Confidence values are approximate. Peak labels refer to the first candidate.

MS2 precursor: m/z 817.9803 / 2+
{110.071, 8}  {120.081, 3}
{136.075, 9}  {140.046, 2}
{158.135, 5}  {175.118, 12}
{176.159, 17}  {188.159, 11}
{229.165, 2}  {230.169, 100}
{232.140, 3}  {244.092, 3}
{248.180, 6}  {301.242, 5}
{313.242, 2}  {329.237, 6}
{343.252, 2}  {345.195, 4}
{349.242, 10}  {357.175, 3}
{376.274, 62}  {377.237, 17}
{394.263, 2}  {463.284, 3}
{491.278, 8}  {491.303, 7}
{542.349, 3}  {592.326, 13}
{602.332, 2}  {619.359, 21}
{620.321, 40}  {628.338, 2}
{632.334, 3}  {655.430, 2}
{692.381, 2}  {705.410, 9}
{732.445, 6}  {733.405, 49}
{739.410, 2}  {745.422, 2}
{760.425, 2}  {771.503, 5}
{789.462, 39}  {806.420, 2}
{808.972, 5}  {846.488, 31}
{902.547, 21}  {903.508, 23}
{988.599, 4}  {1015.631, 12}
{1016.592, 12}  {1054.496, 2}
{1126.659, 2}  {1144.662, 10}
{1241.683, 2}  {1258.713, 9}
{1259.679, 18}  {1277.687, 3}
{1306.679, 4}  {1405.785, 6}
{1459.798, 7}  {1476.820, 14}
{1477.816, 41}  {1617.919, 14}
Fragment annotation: 376.274 [y1], 491.303 [y2], 619.359 [y3], 732.445 [y4], 789.462 [y5], 902.547 [y6], 1015.631 [y7], 1258.713 [y9], 377.237 [b1], 491.278 [b2], 620.321 [b3], 733.405 [b4], 846.488 [b5], 903.508 [b6], 1016.592 [b7], 1144.662 [b8], 1259.679 [b9], 602.332 [y3-NH3], 349.242 [a1], 463.284 [a2], 592.326 [a3], 705.410 [a4], 988.599 [a7], 808.972 [p-H2O++], 244.092 [int. NE], 357.175 [int. NEL], 120.081 [imm. F], 230.169 [cleaved tag]
Rank 1: (+229.16)-FNELIGIQDK(+229.16)
Match confidence: 99%
Modified residues: a TMT 6/10/11-plex tag on the N-terminus and a TMT 6/10/11-plex tag on K10; Calculated monoisotopic mass: 1633.9445 Da; Error: +0.9 ppm; Backbone bonds with an ion: 9 of 9; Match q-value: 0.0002; Order taken from the database: none

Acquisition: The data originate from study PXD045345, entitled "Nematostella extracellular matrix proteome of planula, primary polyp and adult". The sample was taken from Nematostella vectensis. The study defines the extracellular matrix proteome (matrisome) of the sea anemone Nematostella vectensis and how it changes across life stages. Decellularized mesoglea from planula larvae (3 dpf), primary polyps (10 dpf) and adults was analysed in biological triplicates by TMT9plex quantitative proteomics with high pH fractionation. Sample details: material: decellularized mesoglea (extracellular matrix). The protein sample was treated with trypsin for digestion. Mass spectrometer used: Q Exactive.